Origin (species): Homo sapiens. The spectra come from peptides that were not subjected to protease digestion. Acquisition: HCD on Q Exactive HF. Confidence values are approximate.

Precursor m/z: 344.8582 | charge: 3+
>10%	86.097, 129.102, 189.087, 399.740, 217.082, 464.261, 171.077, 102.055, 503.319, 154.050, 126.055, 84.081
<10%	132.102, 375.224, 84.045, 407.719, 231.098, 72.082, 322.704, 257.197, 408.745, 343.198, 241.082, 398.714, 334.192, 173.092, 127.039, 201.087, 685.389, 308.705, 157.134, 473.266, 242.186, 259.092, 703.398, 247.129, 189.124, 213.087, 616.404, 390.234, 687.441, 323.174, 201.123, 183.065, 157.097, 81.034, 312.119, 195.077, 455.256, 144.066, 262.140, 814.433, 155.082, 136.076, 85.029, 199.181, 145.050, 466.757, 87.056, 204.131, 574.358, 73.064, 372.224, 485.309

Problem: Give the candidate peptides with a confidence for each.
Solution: SEEAIKKDL
Conf.: 99%
Other possibilities: none found

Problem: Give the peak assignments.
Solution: 84.045 -> Imm-E-H2O, 84.081 -> Imm-K-NH3, 86.097 -> Imm-L/I, 102.055 -> Imm-E, 132.102 -> y1, 173.092 -> internal EA-CO, 189.087 -> a2, 201.087 -> internal EA, 217.082 -> b2, 231.098 -> internal EE-CO, 241.082 -> internal EE-H2O, 242.186 -> internal IK, 247.129 -> y2, 257.197 -> internal KK, 259.092 -> internal EE, 308.705 -> y5^2, 372.224 -> internal KKD, 375.224 -> y3, 399.740 -> y7-H2O^2, 408.745 -> y7^2, 464.261 -> y8-H2O^2, 473.266 -> y8^2, 485.309 -> y4-H2O, 503.319 -> y4, 616.404 -> y5, 687.441 -> y6

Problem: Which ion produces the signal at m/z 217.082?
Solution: The ion at m/z 217.082 is b2, corresponding to the first 2 residues (SE), charge 1+.

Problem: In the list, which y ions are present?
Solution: y1, y2, y3, y4, y5, y6, y7 and y8.

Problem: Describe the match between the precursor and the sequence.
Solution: The deviation from the calculated m/z of 344.8572 is +2.8 ppm.